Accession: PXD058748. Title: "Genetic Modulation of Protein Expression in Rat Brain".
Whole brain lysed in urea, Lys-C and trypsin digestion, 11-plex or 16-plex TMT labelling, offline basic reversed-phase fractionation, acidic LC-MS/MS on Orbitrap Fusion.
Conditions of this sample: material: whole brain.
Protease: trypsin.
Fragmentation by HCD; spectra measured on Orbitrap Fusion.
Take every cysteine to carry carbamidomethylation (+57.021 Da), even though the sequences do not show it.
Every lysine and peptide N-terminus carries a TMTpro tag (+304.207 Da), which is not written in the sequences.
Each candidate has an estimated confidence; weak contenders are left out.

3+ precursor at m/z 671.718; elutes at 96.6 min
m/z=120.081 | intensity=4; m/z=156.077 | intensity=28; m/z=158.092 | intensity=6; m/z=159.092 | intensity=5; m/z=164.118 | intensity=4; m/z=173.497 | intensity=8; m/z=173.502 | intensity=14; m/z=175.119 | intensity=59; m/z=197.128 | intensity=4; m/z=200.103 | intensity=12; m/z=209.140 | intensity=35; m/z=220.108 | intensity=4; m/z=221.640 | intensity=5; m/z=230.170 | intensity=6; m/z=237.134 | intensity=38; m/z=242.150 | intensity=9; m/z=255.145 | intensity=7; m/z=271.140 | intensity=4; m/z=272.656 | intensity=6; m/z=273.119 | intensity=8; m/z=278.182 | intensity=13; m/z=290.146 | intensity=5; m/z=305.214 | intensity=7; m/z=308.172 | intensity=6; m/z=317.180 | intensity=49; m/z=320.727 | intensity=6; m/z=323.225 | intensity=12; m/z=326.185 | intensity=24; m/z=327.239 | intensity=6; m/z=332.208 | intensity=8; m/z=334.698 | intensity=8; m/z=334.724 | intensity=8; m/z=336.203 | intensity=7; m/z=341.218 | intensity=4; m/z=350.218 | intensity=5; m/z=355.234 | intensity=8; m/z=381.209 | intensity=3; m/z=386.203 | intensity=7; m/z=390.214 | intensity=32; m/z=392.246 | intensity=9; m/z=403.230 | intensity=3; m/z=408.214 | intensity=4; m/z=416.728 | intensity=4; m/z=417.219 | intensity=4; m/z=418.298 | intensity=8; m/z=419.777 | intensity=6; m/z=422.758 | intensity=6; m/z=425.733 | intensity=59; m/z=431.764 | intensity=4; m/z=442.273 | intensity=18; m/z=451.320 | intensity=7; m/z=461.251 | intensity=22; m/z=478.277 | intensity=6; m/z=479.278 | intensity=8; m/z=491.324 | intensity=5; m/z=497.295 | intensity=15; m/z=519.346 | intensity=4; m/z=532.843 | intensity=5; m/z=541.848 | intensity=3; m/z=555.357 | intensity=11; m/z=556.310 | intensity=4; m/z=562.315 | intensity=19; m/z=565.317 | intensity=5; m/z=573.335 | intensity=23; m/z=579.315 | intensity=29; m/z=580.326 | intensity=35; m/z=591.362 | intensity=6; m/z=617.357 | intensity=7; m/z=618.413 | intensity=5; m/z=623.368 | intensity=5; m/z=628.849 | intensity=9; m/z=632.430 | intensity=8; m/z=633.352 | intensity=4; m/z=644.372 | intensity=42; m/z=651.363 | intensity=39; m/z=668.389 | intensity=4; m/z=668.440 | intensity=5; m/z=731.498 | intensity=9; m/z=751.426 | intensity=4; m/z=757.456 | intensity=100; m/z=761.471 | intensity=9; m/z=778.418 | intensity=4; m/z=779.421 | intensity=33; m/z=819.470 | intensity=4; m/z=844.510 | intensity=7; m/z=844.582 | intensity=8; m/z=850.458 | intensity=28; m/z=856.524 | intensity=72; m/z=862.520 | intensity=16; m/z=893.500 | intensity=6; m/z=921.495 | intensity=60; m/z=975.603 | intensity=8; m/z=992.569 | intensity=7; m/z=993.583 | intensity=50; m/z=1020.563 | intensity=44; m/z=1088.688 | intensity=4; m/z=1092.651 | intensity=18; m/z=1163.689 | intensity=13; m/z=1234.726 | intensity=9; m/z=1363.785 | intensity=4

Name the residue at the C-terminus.
Arginine (R).

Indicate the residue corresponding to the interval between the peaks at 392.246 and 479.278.
The spacing comes out at 87.032. That corresponds to serine (S), residue mass 87.032.

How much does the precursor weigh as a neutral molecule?
2012.132 Da, calculated as (m/z − 1.00728) × 3.

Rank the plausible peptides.
SSTAQAAVHVIAGLLDR
Estimated confidence: secure, 99%

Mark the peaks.
  175.119 y1
  290.146 y2
  403.230 y3
  573.335 y5
  644.372 y6
  757.456 y7
  856.524 y8
  993.583 y9
  497.295 y9++
  1092.651 y10
  1163.689 y11
  1234.726 y12
  392.246 b1
  479.278 b2
  580.326 b3
  651.363 b4
  779.421 b5
  850.458 b6
  921.495 b7
  1020.563 b8
  579.315 b9++
  628.849 b10++
  158.092 y1-NH3
  273.119 y2-NH3
  386.203 y3-NH3
  556.310 y5-NH3
  562.315 b3-H2O
  633.352 b4-H2O
  623.368 a4
  751.426 a5
  893.500 a7
  992.569 a8
  200.103 AQ internal
  209.140 VH-CO internal
  237.134 VH internal
  242.150 AAV internal
  271.140 AQA internal
  308.172 AVH internal
  336.203 VHV internal
  341.218 VIAG internal
  350.218 HVI internal
  355.234 IAGL internal
  305.214 intact tag

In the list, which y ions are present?
y1, y2, y3, y5, y6, y7, y8, y9, y10, y11 and y12.

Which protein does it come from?
Secernin-2 (Scrn2, Q6AYR8), residues 125 to 141; the same sequence is also encoded elsewhere (other genes: 1).

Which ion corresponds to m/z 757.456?
Peak m/z 757.456 -> y7: the last 7 residues (IAGLLDR), charge 1+.

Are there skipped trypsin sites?
Missed sites: 0.